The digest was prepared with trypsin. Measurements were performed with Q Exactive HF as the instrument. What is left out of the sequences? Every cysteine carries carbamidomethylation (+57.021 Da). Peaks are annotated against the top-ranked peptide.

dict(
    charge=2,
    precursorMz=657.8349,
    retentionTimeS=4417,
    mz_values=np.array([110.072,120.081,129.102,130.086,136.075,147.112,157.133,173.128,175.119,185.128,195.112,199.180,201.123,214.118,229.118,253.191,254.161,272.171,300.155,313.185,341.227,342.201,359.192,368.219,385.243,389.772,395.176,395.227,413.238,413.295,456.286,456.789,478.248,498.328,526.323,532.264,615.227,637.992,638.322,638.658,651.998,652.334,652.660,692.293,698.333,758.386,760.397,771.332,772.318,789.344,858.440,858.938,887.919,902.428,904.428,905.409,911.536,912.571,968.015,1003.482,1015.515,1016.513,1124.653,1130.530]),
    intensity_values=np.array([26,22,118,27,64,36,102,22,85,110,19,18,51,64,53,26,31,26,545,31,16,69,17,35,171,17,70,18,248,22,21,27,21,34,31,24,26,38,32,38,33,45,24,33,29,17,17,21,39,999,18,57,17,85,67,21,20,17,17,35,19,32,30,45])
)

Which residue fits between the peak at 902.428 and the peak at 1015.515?
The peaks are 113.087 apart, matching leucine or isoleucine (L/I) with residue mass 113.084.

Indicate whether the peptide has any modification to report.
No modifications to list.

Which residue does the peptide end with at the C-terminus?
The residue is arginine (R).

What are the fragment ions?
175.12 = y1 +R; 532.26 = y4 +GYH; 692.29 = y5 +C; 789.34 = y6 +P; 395.18 = y6++; 902.43 = y7 +I; 1015.52 = y8 +L; 1130.53 = y9 +D; 185.13 = b2 +AL; 300.16 = b3 +D; 413.24 = b4 +L; 526.32 = b5 +I; 1003.48 = b9; 772.32 = y6-NH3; 395.23 = b4-H2O; 157.13 = a2; 385.24 = a4; 498.33 = a5; 201.12 = internal LD-CO; 229.12 = internal LD; 342.20 = internal LDL; 110.07 = Imm-H; 136.08 = Imm-Y

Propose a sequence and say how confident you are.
{"ALDLIPCGYHR": 0.99}

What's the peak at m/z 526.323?
mz=526.323; ion=b5; description=the first 5 residues (ALDLI), charge 1+